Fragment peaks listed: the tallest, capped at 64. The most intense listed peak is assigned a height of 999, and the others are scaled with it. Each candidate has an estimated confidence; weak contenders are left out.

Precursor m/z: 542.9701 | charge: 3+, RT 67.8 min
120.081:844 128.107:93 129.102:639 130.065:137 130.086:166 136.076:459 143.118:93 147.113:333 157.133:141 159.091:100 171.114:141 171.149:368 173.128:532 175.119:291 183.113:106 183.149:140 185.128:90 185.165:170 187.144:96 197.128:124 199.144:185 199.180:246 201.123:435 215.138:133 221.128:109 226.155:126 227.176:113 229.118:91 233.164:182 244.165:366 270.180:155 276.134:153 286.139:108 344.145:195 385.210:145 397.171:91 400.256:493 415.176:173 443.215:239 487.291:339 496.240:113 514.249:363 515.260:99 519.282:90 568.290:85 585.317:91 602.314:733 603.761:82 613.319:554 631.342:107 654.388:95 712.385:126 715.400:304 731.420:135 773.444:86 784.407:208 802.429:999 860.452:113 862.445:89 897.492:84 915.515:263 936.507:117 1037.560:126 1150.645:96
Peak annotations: [(147.113, "y1 +K"), (400.256, "y4 +PGV"), (487.291, "y5 +S"), (602.314, "y6 +D"), (715.400, "y7 +I"), (802.429, "y8 +S"), (915.515, "y9 +I"), (199.144, "b2 +VV"), (443.215, "b4 +ED"), (613.319, "b6 +VA"), (712.385, "b7 +V"), (129.102, "y1-H2O"), (130.086, "y1-NH3"), (171.149, "a2"), (270.180, "int VAV"), (286.139, "int DVA"), (344.145, "int VED"), (385.210, "int DVAV")]
Sequence: VVEDVAVISIDSPGVK, confident
Modified residues: none; Monoisotopic mass: 1625.8876 Da; Mass error: +0.5 ppm; Explained intensity: 44%; Cleavages seen: 10 of 15; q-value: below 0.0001; Source protein: Trifunctional enzyme subunit alpha, mitochondrial (A0A7M7GF85); Position in protein: 46-61

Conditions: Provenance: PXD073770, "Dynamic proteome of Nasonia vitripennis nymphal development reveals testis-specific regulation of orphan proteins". The sample derives from Nasonia vitripennis. Protease: trypsin. The instrument was Q Exactive HF.